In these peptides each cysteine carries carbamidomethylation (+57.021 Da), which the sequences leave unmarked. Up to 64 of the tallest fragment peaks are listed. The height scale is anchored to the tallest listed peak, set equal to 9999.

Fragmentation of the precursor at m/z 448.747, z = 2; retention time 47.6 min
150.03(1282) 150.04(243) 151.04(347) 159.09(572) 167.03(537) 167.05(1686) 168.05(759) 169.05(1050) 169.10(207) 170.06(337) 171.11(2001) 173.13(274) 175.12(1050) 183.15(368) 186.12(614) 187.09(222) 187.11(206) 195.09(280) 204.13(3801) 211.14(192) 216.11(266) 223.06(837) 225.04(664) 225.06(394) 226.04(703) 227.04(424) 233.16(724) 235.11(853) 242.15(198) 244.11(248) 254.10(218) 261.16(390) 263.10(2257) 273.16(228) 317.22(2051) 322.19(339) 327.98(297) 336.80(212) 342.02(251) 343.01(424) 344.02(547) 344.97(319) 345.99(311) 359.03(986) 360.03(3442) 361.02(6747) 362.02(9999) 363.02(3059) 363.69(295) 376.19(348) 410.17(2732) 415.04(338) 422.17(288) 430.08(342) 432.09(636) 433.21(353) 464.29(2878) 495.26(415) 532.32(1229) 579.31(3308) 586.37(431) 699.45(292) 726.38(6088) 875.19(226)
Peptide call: GLFDFIGK
Est. probability: 0.50
Not ruled out: GLFDFLGK, probability 0.50
Leucine and isoleucine cannot be told apart here.
Marked peaks (top candidate): {"b2": 171.11, "y2-H2O": 186.12, "y2-NH3": 187.11, "y2": 204.13, "y3": 317.22, "y6(2+)": 363.69, "internal-LFD": 376.19, "internal-FDF": 410.17, "b4": 433.21, "y4": 464.29, "y5": 579.31, "y6": 726.38}

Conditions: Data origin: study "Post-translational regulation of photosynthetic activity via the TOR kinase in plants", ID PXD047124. Sample: Nicotiana benthamiana. Experimental condition: material: leaf; treatment: biotin labelling; time: 30 min; extract: streptavidin enrichment of biotinylated proteins. Protease: trypsin. Precursors were fragmented using HCD; instrument: Q Exactive.